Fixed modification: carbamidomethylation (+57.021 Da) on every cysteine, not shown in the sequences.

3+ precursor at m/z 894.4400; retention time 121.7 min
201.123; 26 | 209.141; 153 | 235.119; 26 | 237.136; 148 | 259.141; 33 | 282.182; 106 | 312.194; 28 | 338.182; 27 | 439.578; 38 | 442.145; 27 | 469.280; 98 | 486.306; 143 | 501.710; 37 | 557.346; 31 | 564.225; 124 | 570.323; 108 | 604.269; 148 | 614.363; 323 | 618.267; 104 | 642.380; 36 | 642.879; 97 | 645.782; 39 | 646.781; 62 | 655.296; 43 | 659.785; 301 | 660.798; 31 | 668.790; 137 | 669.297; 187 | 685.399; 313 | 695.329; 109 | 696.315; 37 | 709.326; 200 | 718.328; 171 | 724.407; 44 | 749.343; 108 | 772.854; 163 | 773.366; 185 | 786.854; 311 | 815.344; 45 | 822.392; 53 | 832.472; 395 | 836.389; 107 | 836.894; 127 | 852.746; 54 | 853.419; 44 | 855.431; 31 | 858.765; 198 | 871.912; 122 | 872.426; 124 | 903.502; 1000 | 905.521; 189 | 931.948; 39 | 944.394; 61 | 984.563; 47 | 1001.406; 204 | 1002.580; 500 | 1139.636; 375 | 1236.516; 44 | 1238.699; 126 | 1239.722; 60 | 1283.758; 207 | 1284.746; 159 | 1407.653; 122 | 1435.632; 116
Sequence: [Acetyl]-CTYRPAMEGPHTVHVAFAGAPITR (90%)
Modifications: acetylation on the N-terminus
Formula: C118H181N35O33S2
Intensity explained: 41%
Bond coverage: 9 of 23
Taxon: Homo sapiens
Neutral mass: 2680.298 Da
Matched peaks: 903.502 -> y9, 1002.580 -> y10, 832.472 -> y8, 1139.636 -> y11, 614.363 -> y6, 685.399 -> y7, 486.306 -> y4, 1238.699 -> y12, 570.323 -> y11(2+), 282.182 -> internal-API, 469.280 -> y4-NH3, 984.563 -> y10-H2O, 259.141 -> y2-NH3, 557.346 -> y5, 312.194 -> internal-PIT, 338.182 -> internal-HTV

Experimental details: The sample comes from Homo sapiens. Proteins were proteolysed with trypsin. Peptides were fragmented with HCD.